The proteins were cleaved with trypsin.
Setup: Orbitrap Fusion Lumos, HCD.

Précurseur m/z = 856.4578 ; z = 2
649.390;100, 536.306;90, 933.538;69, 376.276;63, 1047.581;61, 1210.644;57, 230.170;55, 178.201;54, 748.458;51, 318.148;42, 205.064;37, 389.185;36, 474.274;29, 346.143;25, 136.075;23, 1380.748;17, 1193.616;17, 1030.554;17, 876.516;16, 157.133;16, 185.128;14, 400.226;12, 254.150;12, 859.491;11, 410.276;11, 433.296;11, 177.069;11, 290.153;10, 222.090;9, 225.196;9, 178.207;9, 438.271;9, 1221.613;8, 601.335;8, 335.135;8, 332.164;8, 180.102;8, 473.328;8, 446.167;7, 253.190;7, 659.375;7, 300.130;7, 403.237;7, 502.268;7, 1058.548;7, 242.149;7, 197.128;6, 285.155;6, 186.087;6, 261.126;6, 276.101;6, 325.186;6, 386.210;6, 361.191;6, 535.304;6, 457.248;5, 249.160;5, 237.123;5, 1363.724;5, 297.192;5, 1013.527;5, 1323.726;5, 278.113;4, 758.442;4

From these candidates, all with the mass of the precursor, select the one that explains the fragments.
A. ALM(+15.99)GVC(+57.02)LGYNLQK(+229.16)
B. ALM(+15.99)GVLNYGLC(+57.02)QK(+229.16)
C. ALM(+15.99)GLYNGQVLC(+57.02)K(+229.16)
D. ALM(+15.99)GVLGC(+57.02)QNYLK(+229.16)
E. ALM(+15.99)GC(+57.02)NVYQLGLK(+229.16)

Answer: C
The b and y ion matches total 6 for A, 7 for B, 14 for C, 7 for D and 6 for E.

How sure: confident
Assigned peaks:
- 136.075: Y immonium
- 157.133: a2
- 177.069: int(M(+15.99)G-CO)
- 185.128: b2
- 186.087: int(GQ)
- 205.064: int(M(+15.99)G)
- 230.170: whole tag
- 261.126: int(LM(+15.99))
- 278.113: int(YN)
- 285.155: int(GQV)
- 300.130: int(NGQ)
- 318.148: int(LM(+15.99)G)
- 325.186: b4-CH4SO
- 332.164: b3
- 335.135: int(YNG)
- 361.191: a4
- 376.276: y1
- 389.185: b4
- 438.271: b5-CH4SO
- 474.274: a5
- 502.268: b5
- 536.306: y2
- 601.335: b6-CH4SO
- 649.390: y3
- 748.458: y4
- 859.491: y5-NH3
- 876.516: y5
- 933.538: y6
- 1030.554: y7-NH3
- 1047.581: y7
- 1193.616: y8-NH3
- 1210.644: y8
- 1323.726: y9
- 1363.724: y10-NH3
- 1380.748: y10